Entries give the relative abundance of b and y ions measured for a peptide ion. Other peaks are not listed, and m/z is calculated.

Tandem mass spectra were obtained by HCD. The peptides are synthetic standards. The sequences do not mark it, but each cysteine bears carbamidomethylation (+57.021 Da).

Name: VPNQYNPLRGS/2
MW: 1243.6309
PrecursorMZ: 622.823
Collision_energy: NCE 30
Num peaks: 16
197.128 60 b2
311.171 40 b3
319.172 50 y3
439.230 60 b4
524.762 20 y9++
529.309 260 y5
541.791 50 b9++
570.301 20 b10++
573.289 999 y10++
602.293 30 b5
643.352 200 y6
716.336 50 b6
806.416 230 y7
934.474 130 y8
1048.517 240 y9
1145.570 50 y10

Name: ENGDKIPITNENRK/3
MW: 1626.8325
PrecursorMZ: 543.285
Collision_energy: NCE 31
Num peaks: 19
147.113 50 y1
301.114 30 b3
330.675 30 y5++
377.690 30 b7++
381.199 140 y6++
417.257 90 y3
437.741 40 y7++
486.267 999 y8++
542.809 330 y9++
544.236 20 b5
546.299 100 y4
657.320 120 b6
660.342 300 y5
664.370 20 y11++
749.902 20 y13++
754.373 30 b7
761.390 799 y6
874.474 100 y7
971.527 280 y8

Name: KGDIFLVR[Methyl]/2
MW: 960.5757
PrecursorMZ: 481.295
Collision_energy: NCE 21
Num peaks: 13
186.124 80 b2
189.135 140 y1
288.203 20 y2
301.151 160 b3
401.287 80 y3
414.235 110 b4
548.355 310 y4
561.303 20 b5
661.440 200 y5
674.387 20 b6
773.456 80 b7
776.466 200 y6
833.488 999 y7

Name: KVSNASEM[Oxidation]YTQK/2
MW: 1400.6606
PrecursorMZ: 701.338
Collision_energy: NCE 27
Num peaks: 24
147.113 140 y1
228.171 200 b2
275.171 150 y2
315.203 100 b3
376.219 140 y3
500.283 110 b5
539.282 70 y4
564.255 40 b10++
587.315 70 b6
587.756 40 y10++
628.285 40 b11++
637.290 70 y11++
686.318 120 y5
716.357 80 b7
815.360 90 y6
863.393 90 b8
902.392 370 y7
973.430 180 y8
1026.456 90 b9
1087.472 140 y9
1127.504 160 b10
1174.505 999 y10
1255.562 110 b11
1273.573 320 y11

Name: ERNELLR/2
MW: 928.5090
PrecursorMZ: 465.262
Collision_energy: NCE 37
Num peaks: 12
175.119 999 y1
286.151 60 b2
288.203 160 y2
378.206 50 b6++
400.194 40 b3
400.741 280 y6++
401.287 140 y3
529.237 360 b4
530.330 120 y4
642.321 290 b5
644.373 300 y5
755.405 130 b6

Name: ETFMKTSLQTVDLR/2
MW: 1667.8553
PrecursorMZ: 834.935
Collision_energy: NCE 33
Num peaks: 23
175.119 150 y1
231.098 120 b2
288.203 999 y2
378.166 310 b3
403.230 80 y3
502.298 30 y4
509.206 40 b4
580.835 100 y10++
603.346 110 y5
637.301 30 b5
646.356 60 y11++
719.890 50 y12++
731.405 130 y6
738.349 60 b6
770.414 30 y13++
825.381 10 b7
844.489 110 y7
931.521 360 y8
1032.568 669 y9
1160.663 260 y10
1291.704 90 y11
1381.667 30 b12
1438.772 30 y12

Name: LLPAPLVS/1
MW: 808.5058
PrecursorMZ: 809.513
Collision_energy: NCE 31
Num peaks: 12
205.118 90 y2
227.175 130 b2
318.202 20 y3
324.228 140 b3
395.265 40 b4
415.255 999 y4
486.292 70 y5
492.318 40 b5
583.345 490 y6
605.402 30 b6
696.429 30 y7
704.471 40 b7

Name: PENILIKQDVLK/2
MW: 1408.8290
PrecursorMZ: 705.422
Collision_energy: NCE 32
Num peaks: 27
147.113 344 y1
227.103 442 b2
260.197 262 y2
341.146 999 b3
359.265 131 y3
454.230 524 b4
474.292 98 y4
478.811 49 y8++
526.293 115 b9++
535.353 16 y9++
567.314 393 b5
575.827 33 b10++
592.374 246 y10++
602.351 213 y5
656.895 147 y11++
680.398 197 b6
730.446 475 y6
808.493 33 b7
843.530 508 y7
936.551 33 b8
956.614 655 y8
1051.578 115 b9
1069.698 131 y9
1150.647 98 b10
1183.741 229 y10
1263.731 49 b11
1312.783 65 y11

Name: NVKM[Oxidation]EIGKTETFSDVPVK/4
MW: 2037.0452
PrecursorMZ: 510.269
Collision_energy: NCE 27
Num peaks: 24
147.113 230 y1
172.121 30 y3++
214.119 70 b2
246.181 40 y2
322.684 100 y6++
342.214 100 b3
343.234 679 y3
396.219 40 y7++
442.302 350 y4
489.249 100 b4
494.582 70 b13+++
517.275 100 y14+++
557.329 340 y5
573.795 190 b10++
618.292 220 b5
624.319 659 b11++
625.835 60 y11++
631.320 60 b17+++
644.361 999 y6
654.346 230 y12++
697.853 150 b12++
731.376 190 b6
791.430 130 y7
798.882 160 b14++

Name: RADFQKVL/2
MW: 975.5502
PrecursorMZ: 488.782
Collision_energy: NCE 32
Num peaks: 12
132.102 50 y1
228.146 20 b2
231.170 140 y2
309.653 10 b5++
343.172 340 b3
359.265 30 y3
373.701 40 b6++
423.235 809 b7++
490.241 450 b4
618.299 999 b5
746.394 639 b6
845.463 20 b7

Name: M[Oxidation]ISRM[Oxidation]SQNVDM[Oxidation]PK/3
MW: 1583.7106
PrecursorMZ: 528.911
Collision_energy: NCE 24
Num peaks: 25
244.166 74 y2
261.127 147 b2
303.152 11 y5++
326.151 42 b5++
348.159 21 b3
360.173 32 y6++
369.667 63 b6++
391.201 63 y3
424.203 21 y7++
433.697 168 b7++
490.718 263 b8++
504.260 21 b4
506.228 389 y4
540.252 105 b9++
597.766 21 b10++
605.296 189 y5
619.287 74 y10++
651.295 21 b5
662.803 999 y11++
719.339 484 y6
738.327 42 b6
847.398 21 y7
866.386 32 b7
934.430 21 y8
980.429 21 b8

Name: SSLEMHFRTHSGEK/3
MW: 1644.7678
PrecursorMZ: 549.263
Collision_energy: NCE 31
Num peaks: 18
147.113 140 y1
175.071 260 b2
276.155 20 y2
333.177 60 y3
407.712 30 y7++
417.198 20 b4
420.209 110 y4
481.246 140 y8++
549.776 450 y9++
615.296 689 y10++
658.315 30 y6
679.817 999 y11++
736.359 989 y12++
750.338 90 b13++
779.875 250 y13++
814.417 20 y7
961.485 90 y8
1098.544 20 y9

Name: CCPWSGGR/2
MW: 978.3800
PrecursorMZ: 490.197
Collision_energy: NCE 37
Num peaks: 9
175.119 90 y1
289.162 50 y3
321.069 80 b2
330.167 60 y6++
376.194 230 y4
410.182 20 y7++
562.273 220 y5
659.326 999 y6
819.357 30 y7

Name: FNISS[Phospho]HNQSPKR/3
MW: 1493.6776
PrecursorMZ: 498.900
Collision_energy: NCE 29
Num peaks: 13
175.119 270 y1
262.119 999 b2
365.204 50 y6++
375.203 50 b3
400.267 230 y3
433.733 270 y7++
487.299 240 y4
517.232 70 y8++
560.748 160 y9++
615.357 140 y5
617.290 340 y10++
674.312 220 y11++
729.400 210 y6